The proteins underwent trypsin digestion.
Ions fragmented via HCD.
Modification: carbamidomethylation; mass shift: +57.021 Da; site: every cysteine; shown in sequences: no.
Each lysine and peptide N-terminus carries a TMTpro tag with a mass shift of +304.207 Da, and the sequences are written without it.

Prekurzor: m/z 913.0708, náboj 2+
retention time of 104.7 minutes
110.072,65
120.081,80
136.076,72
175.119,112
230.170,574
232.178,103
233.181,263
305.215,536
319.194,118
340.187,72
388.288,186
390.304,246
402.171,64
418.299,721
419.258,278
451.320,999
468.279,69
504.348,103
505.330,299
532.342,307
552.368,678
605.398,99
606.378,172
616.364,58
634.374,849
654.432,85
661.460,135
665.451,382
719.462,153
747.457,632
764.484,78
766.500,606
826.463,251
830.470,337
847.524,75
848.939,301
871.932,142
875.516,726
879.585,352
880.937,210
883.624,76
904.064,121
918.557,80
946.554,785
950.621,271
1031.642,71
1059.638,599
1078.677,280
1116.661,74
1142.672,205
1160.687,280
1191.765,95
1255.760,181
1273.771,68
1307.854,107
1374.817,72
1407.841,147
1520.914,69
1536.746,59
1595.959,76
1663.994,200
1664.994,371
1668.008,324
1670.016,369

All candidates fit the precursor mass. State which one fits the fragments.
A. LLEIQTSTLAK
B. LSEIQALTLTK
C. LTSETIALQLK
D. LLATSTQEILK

The peptide is LSEIQALTLTK (B).

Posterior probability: 0.99
Labelled peaks: [(451.320, "y1+"), (552.368, "y2+"), (665.451, "y3+"), (766.500, "y4+"), (879.585, "y5+"), (950.621, "y6+"), (1078.677, "y7+"), (1191.765, "y8+"), (1407.841, "y10+"), (418.299, "b1+"), (505.330, "b2+"), (634.374, "b3+"), (747.457, "b4+"), (875.516, "b5+"), (946.554, "b6+"), (1059.638, "b7+"), (1160.687, "b8+"), (1273.771, "b9+"), (1374.817, "b10+"), (616.364, "b3-H2O+"), (1142.672, "b8-H2O+"), (1255.760, "b9-H2O+"), (390.304, "a1+"), (606.378, "a3+"), (719.462, "a4+"), (847.524, "a5+"), (918.557, "a6+"), (1031.642, "a7+"), (904.064, "precursor-H2O++"), (305.215, "whole tag")]